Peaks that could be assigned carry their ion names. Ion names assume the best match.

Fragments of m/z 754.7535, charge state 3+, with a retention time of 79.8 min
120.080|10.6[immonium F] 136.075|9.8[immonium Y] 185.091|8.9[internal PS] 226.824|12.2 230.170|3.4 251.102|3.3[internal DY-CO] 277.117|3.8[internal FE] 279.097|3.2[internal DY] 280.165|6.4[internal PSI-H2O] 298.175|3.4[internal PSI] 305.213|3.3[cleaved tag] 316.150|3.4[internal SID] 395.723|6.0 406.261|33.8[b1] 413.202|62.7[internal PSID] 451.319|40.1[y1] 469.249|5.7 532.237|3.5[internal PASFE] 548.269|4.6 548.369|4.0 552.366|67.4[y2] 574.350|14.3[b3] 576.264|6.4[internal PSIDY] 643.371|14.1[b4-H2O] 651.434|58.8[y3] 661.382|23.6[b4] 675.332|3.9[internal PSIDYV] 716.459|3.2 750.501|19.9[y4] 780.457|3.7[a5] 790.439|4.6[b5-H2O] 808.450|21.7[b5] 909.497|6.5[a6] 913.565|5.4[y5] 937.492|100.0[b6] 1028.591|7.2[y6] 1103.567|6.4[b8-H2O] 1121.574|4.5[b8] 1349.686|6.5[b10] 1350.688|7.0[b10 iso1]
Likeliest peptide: [+304.2071]-TPASFEPSIDYVVTK[+304.2071] (confidence 99%)
Molecular formula: C92[13C]14H166N18[15N]4O31
Calculated mass: 2261.2440 Da
Mass error: -2.4 ppm
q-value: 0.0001
Residues whose order the peaks leave open: P2-A3, P7-S8

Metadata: The digestion used trypsin. The instrument was Orbitrap Fusion Lumos.